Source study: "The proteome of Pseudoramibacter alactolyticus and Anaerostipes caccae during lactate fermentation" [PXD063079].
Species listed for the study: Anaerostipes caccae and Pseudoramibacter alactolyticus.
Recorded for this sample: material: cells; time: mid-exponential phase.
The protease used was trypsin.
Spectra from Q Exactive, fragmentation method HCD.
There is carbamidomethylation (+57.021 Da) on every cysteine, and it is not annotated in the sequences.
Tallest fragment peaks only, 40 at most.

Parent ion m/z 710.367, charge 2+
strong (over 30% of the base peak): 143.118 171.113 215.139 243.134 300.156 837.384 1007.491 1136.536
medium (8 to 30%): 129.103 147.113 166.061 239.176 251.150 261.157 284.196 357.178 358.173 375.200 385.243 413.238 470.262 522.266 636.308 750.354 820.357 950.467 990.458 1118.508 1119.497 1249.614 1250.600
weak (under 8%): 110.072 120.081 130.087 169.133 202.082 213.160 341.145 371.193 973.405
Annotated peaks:
imm F	120.081
y1-H2O+	129.103
y1-NH3+	130.087
a2+	143.118
y1+	147.113
b2+	171.113
internal SN	202.082
internal VI	213.160
internal IE-CO	215.139
internal IE	243.134
y2+	261.157
b3+	284.196
internal IEG	300.156
y3-NH3+	358.173
y3+	375.200
a4+	385.243
b4+	413.238
b5+	470.262
y4+	522.266
y5+	636.308
y6+	750.354
y7-NH3+	820.357
y7+	837.384
y8+	950.467
y9-NH3+	990.458
y9+	1007.491
y10-H2O+	1118.508
y10-NH3+	1119.497
y10+	1136.536
y11+	1249.614
Shortlist:
1) AVIEGLSNNFNNK [0.99]
Calculated monoisotopic mass: 1418.7154 Da
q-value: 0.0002
Source protein: Glucose-6-phosphate isomerase (pgi, B0MH85)
Protein positions: 90-102